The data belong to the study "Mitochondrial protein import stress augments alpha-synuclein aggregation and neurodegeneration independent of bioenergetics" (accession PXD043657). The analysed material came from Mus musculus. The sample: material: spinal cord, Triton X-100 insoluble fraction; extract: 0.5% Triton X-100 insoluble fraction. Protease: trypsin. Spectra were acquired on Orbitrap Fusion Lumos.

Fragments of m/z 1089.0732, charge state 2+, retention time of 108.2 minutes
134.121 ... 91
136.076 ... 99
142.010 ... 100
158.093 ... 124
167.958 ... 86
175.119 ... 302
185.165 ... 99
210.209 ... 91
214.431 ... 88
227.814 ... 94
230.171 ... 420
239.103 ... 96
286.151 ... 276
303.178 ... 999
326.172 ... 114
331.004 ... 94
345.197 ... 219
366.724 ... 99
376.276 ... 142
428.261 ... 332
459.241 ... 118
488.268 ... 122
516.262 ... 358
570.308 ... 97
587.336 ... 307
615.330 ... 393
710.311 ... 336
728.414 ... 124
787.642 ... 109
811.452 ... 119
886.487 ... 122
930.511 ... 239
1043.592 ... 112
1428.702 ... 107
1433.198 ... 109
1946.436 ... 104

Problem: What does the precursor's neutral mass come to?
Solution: 2176.132 Da, obtained as 2 × (m/z − 1.00728).

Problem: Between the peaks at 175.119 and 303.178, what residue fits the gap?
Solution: The gap equals 128.059 and corresponds to glutamine (Q), which has a residue mass of 128.059.

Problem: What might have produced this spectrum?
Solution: [+229.1629]-DNGVLTTLVPLDYEDQR (almost certain, 99%)

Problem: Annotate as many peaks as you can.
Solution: y_2 303.178 | tag ion 230.171 | b_4 615.330 | b_3 516.262 | y_5 710.311 | a_4 587.336 | y_1 175.119 | y_2-NH3 286.151 | b_7 930.511 | b_1 345.197 | b_5 728.414 | y_1-NH3 158.093 | a_3 488.268 | b_6-H2O 811.452 | b_2 459.241 | internal PLD 326.172 | b_8 1043.592 | imm Y 136.076

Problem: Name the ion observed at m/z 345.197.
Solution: The peak at m/z 345.197 is assigned to b_1, which represents the first residue (D), charge 1+.

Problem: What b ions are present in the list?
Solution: b1, b2, b3, b4, b5, b7 and b8.

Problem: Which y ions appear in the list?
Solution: y1, y2 and y5.

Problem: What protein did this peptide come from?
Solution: Protocadherin gamma-C3 (Pcdhgc3, Q91XX1), residues 515 to 531.